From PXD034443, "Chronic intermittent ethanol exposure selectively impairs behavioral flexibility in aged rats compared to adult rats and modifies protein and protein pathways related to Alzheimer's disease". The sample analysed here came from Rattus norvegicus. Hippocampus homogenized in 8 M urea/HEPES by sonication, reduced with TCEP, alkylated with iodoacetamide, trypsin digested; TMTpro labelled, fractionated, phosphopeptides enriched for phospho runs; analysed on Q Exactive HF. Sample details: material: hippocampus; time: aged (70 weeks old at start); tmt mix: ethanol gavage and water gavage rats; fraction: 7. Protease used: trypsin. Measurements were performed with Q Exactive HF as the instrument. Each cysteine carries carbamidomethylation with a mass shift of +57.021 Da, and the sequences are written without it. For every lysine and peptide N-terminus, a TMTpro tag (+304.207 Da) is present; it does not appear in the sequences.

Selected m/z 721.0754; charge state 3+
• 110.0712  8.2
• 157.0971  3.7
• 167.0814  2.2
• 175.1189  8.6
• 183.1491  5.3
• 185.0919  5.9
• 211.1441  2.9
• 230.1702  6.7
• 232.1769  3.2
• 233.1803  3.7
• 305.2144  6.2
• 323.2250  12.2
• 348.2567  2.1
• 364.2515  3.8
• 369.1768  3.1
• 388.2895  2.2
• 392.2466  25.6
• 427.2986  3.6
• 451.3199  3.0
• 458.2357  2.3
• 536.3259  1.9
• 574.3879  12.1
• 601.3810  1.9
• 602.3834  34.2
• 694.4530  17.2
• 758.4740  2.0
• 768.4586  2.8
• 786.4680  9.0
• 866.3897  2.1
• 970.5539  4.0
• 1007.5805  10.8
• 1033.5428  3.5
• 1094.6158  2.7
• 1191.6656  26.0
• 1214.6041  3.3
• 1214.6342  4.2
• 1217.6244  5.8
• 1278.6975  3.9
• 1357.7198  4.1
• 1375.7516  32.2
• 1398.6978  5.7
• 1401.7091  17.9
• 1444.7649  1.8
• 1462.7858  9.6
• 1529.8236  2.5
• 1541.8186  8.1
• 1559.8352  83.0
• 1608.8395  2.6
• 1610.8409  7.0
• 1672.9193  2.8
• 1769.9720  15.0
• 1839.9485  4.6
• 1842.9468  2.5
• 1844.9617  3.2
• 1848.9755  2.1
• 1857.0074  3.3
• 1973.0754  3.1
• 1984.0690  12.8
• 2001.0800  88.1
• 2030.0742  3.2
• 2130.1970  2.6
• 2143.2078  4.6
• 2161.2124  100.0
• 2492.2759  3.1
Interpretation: SPIPSPSPSPTDSKR - confident
Chemical formula: C82[13C]14H159N21[15N]4O30
Specificity: one end was not made by the enzyme
Residues whose order the peaks leave open: P10-D12, S13-K14
Fragment matches:
• 110.0712  8.2 ?
• 157.0971  3.7 int. PS-CO
• 167.0814  2.2 int. PS-H2O
• 175.1189  8.6 y1+
• 183.1491  5.3 int. PI-CO
• 185.0919  5.9 int. PS
• 211.1441  2.9 int. PI
• 230.1702  6.7 ?
• 232.1769  3.2 ?
• 233.1803  3.7 ?
• 305.2144  6.2 tag ion
• 323.2250  12.2 ?
• 348.2567  2.1 ?
• 364.2515  3.8 a1+
• 369.1768  3.1 int. PSPS
• 388.2895  2.2 ?
• 392.2466  25.6 b1+
• 427.2986  3.6 ?
• 451.3199  3.0 ?
• 458.2357  2.3 ?
• 536.3259  1.9 ?
• 574.3879  12.1 a3+
• 601.3810  1.9 ?
• 602.3834  34.2 b3+
• 694.4530  17.2 y3+
• 758.4740  2.0 a5+
• 768.4586  2.8 b5-H2O+
• 786.4680  9.0 b5+
• 866.3897  2.1 ?
• 970.5539  4.0 b7+
• 1007.5805  10.8 y6+
• 1033.5428  3.5 ?
• 1094.6158  2.7 y7+
• 1191.6656  26.0 y8+
• 1214.6041  3.3 ?
• 1214.6342  4.2 ?
• 1217.6244  5.8 ?
• 1278.6975  3.9 y9+
• 1357.7198  4.1 ?
• 1375.7516  32.2 y10+
• 1398.6978  5.7 ?
• 1401.7091  17.9 ?
• 1444.7649  1.8 y11-H2O+
• 1462.7858  9.6 y11+
• 1529.8236  2.5 ?
• 1541.8186  8.1 y12-H2O+
• 1559.8352  83.0 y12+
• 1608.8395  2.6 ?
• 1610.8409  7.0 ?
• 1672.9193  2.8 y13+
• 1769.9720  15.0 y14+
• 1839.9485  4.6 ?
• 1842.9468  2.5 ?
• 1844.9617  3.2 ?
• 1848.9755  2.1 ?
• 1857.0074  3.3 ?
• 1973.0754  3.1 ?
• 1984.0690  12.8 ?
• 2001.0800  88.1 ?
• 2030.0742  3.2 ?
• 2130.1970  2.6 ?
• 2143.2078  4.6 ?
• 2161.2124  100.0 precursor+
• 2492.2759  3.1 ?